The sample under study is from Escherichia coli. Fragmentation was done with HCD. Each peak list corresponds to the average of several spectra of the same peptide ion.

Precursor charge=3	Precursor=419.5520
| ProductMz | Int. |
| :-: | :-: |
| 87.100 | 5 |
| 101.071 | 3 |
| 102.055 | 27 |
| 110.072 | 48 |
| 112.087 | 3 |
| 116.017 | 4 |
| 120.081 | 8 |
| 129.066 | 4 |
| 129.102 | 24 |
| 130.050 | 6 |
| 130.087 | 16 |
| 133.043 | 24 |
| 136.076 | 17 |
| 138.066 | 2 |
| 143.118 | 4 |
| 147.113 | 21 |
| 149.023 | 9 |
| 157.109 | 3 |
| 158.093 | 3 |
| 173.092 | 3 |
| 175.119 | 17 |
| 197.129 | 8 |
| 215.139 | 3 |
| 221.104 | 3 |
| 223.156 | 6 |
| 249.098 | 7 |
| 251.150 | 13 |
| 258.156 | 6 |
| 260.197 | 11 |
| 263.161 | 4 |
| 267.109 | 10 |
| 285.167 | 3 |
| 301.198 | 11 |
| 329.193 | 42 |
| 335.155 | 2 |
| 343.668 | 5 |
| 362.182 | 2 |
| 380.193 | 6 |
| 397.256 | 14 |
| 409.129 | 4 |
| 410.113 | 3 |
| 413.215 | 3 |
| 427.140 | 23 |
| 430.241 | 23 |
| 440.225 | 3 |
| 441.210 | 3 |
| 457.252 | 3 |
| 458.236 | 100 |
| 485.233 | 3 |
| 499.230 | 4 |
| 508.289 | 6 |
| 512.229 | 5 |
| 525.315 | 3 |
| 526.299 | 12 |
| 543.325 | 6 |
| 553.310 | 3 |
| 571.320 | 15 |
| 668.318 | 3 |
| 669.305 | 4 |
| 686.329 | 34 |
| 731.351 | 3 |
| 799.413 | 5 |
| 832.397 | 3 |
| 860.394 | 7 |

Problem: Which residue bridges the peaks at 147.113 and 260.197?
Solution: Here the gap is 113.084, a match for leucine or isoleucine (L/I) with its residue mass of 113.084.

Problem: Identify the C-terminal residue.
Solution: Lysine, K.

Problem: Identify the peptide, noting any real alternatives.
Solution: RTAEIC(cam)EHLK
Reliability: 99%

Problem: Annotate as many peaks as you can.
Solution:
immonium E	102.055
immonium H	110.072
immonium R-NH3	112.087
y1-H2O	129.102
y1-NH3	130.087
immonium C(cam)	133.043
y1	147.113
int(TA)	173.092
int(HL-CO)	223.156
int(EH-H2O)	249.098
int(HL)	251.150
b2	258.156
y2	260.197
int(EH)	267.109
a3	301.198
b3	329.193
y5-NH3++	335.155
y5++	343.668
int(EHL-H2O)	362.182
int(EHL)	380.193
y3	397.256
int(C(cam)EH-H2O)	409.129
int(C(cam)EH)	427.140
a4	430.241
b4-H2O	440.225
b4-NH3	441.210
b4	458.236
b8++	499.230
y4-H2O	508.289
y4	526.299
a5	543.325
b5-H2O	553.310
b5	571.320
y5-H2O	668.318
y5-NH3	669.305
y5	686.329
b6	731.351
y6	799.413
a7	832.397
b7	860.394

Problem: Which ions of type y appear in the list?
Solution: y1, y2, y3, y4, y5 and y6.

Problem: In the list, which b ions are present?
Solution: b2, b3, b4, b5, b6, b7 and b8.

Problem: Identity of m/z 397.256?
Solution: That's y3 at m/z 397.256, in other words the last 3 residues (HLK), charge 1+.

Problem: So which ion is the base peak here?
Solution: m/z 458.236: b4, the first 4 residues (RTAE), charge 1+.